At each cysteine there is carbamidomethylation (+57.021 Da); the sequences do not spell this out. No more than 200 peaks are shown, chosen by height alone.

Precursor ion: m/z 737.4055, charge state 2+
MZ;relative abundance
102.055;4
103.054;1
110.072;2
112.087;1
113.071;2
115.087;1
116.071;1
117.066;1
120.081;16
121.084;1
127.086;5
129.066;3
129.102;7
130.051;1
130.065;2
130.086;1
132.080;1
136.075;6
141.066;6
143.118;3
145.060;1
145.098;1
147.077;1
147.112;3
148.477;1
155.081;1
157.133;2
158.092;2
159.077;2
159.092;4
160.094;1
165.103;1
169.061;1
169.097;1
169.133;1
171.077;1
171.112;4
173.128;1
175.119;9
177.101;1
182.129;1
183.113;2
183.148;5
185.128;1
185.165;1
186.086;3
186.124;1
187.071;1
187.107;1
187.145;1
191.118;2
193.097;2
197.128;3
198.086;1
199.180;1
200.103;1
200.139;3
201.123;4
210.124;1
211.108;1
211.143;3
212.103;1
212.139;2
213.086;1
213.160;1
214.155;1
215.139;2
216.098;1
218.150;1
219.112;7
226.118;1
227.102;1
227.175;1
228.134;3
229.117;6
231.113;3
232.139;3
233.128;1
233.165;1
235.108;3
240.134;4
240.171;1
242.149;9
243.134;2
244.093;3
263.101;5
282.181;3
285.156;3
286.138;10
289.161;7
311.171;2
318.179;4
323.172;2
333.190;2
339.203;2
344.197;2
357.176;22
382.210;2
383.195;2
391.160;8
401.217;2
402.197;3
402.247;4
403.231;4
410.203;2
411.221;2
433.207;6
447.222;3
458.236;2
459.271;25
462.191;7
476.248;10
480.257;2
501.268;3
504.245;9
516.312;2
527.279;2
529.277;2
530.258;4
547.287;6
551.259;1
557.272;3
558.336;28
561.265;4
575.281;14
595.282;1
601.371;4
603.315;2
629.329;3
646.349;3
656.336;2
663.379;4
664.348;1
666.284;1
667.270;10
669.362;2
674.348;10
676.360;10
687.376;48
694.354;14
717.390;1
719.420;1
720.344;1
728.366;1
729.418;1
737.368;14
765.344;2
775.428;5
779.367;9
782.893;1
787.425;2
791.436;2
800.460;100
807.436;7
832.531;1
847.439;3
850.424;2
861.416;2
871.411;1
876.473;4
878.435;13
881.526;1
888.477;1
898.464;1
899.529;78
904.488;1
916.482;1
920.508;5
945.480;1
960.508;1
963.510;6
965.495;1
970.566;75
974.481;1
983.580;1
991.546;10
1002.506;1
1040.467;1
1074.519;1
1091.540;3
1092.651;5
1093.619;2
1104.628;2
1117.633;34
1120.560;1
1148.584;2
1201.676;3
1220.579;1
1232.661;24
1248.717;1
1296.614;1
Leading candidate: AGLDFAVLEVGLGGR - 0.99
Molecular formula: C66H108N18O20; Theoretical neutral mass: 1472.7987 Da; Error: -1.5 ppm; Intensity explained: 64%; Backbone bonds with an ion: 13 of 14; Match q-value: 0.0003
Fragment ions: y1 175.119, y2 232.139, y3 289.161, y4 402.247, y5 459.271, y6 558.336, y7 687.376, y8 800.460, y9 899.529, y10 970.566, y11 1117.633, y12 1232.661, b2 129.066, b3 242.149, b4 357.176, b5 504.245, b6 575.281, b7 674.348, b9 916.482, y1-NH3 158.092, y7-H2O 669.362, y9-H2O 881.526, b6-H2O 557.272, b7-H2O 656.336, b9-H2O 898.464, a3 214.155, a5 476.248, a6 547.287, a9 888.477, int. GL-CO 143.118, int. GL 171.112, int. VL-CO 185.165, int. FA-CO 191.118, int. LD-CO 201.123, int. VL 213.160, int. LE-CO 215.139, int. FA 219.112, int. GLG 228.134, int. LD 229.117, int. DF-CO 235.108, int. LE 243.134, int. DF 263.101, int. GLGG 285.156, int. GLD 286.138, int. FAV 318.179, int. GLDF 433.207, int. LDFA 447.222, immonium E 102.055, immonium R-NH3 112.087, immonium F 120.081, immonium F iso1 121.084

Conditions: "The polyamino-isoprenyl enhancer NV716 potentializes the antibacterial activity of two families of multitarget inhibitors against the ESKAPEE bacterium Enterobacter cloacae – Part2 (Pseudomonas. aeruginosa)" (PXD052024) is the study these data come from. Sample source (organism): Pseudomonas aeruginosa BWHPSA046. Sample details: strain: PAO1; material: total cell lysate; extract: streptavidin enrichment of desthiobiotin-clicked proteins. Digestion protease: trypsin. The data come from Q Exactive Plus. Fragment peaks have been charge-reduced to 1+ wherever their charge could be determined.